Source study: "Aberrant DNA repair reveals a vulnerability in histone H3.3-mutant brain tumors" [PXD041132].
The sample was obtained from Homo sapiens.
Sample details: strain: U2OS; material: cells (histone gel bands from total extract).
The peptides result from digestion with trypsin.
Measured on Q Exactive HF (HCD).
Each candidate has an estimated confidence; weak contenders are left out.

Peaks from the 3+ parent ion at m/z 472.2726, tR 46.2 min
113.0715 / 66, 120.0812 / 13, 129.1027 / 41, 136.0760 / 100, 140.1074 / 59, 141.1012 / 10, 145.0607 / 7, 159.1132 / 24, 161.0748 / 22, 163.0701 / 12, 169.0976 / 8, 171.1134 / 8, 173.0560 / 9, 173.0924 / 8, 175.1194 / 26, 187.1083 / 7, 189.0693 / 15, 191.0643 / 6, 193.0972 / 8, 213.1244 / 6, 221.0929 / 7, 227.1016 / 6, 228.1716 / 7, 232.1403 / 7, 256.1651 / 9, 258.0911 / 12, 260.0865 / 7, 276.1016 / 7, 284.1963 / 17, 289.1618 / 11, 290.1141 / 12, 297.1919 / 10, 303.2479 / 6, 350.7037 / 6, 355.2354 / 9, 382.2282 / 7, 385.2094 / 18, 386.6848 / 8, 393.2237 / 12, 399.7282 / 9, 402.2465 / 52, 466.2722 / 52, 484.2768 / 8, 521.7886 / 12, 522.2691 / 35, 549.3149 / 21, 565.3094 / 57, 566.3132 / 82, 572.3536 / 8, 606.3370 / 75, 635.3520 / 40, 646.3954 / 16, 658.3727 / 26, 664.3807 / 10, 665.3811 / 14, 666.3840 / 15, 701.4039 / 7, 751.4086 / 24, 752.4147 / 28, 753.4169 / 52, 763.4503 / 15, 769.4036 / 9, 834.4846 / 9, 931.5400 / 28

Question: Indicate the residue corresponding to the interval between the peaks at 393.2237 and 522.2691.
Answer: Between the peaks lies a gap of 129.0454, matching glutamate (E), for which the residue mass is 129.0426.

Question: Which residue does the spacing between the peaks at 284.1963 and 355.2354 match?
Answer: Subtraction gives 71.0391, which matches the residue mass of alanine (A) (71.0371).

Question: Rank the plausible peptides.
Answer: VK(prop)AEPAKIEAFR
Estimated confidence: fairly confident, 90%
Also possible: none

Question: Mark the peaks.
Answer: y1 (175.1194); y3 (393.2237); y4 (522.2691); y5 (635.3520); y6 (763.4503); y6^2 (382.2282); y7 (834.4846); y8 (931.5400); y8^2 (466.2722); y10^2 (566.3132); y11^2 (658.3727); b2 (284.1963); b3 (355.2354); b4 (484.2768); y9-18^2 (521.7886); int. PAK (297.1919); int. K(prop)AE (385.2094); imm(F) (120.0812)

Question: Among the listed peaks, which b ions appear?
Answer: b2, b3 and b4.

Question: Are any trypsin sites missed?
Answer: Total missed: 1 (after K7).